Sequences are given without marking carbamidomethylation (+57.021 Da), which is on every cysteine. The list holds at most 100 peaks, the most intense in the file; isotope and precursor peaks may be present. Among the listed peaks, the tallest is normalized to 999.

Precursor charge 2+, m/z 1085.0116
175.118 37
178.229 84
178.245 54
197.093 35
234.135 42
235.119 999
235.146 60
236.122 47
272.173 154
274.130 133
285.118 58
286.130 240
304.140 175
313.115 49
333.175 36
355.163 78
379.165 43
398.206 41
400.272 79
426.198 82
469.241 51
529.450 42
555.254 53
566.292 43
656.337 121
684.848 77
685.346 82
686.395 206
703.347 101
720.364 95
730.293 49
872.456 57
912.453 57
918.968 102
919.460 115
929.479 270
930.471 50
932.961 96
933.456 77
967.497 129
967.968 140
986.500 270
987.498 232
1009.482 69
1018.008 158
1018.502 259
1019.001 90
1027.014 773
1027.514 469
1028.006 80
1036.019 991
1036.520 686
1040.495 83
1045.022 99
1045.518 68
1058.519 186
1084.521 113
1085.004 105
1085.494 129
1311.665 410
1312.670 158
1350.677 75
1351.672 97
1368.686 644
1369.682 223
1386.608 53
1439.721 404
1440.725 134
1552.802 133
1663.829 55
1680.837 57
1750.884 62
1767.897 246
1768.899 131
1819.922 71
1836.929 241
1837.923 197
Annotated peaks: 175.118 y1 +R, 272.173 y2 +P, 400.272 y3 +K, 686.395 y6 +GTQ, 872.456 y8 +GE, 929.479 y9 +G, 1058.519 y10 +E, 1311.665 y13 +PGV, 656.337 y13++, 1368.686 y14 +G, 684.848 y14++, 1439.721 y15 +A, 720.364 y15++, 1552.802 y16 +L, 1767.897 y18 +SQ, 235.119 b2 +HP, 730.293 b6, 912.453 y9-NH3, 1350.677 y14-H2O, 1351.672 y14-NH3, 1663.829 y17-NH3, 1750.884 y18-NH3, 1836.929 y19-H3PO4, 918.968 y19-H3PO4++, 967.497 y20-H3PO4++, 304.140 b3-H3PO4, 703.347 b7-H3PO4, 1036.019 parent-H3PO4++, 1085.004 parent++, 236.122 b2 13C, 685.346 y14++ 13C, 1036.520 parent-H3PO4++ 13C, 1312.670 y13 13C, 1369.682 y14 13C, 1440.725 y15 13C, 1768.899 y18 13C, 1837.923 y19-H3PO4 13C
Putative IDs: {"HPS[Phospho]SQLAGPGVEGGEGTQKPR": "fairly high", "HPSS[Phospho]QLAGPGVEGGEGTQKPR": "very low"}
Modified residues: phosphorylation on S3
Formula: C87H142N29O34P
Calculated monoisotopic mass: 2168.0012 Da
Error: +3.5 ppm
Matched intensity: 63%
Bonds covered: 13 of 20
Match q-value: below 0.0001
Protein match: Proline-rich transmembrane protein 2 (Prrt2, E9PUL5)
Residues: 252-272
Order taken from the database: H1-P2, S4-Q5, P9-V11, G14-E15, G16-Q18

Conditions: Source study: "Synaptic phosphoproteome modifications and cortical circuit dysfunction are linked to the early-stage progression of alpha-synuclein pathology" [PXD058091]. The material is from Mus musculus. Experimental condition: strain: C57; material: sensorimotor cortex homogenate; treatment: monomeric alpha-synuclein (control); time: 3 months post-injection; extract: phosphopeptide enrichment (PolyMAC). The sample was digested using trypsin. The instrument was Orbitrap Fusion Lumos, and the fragmentation method was HCD.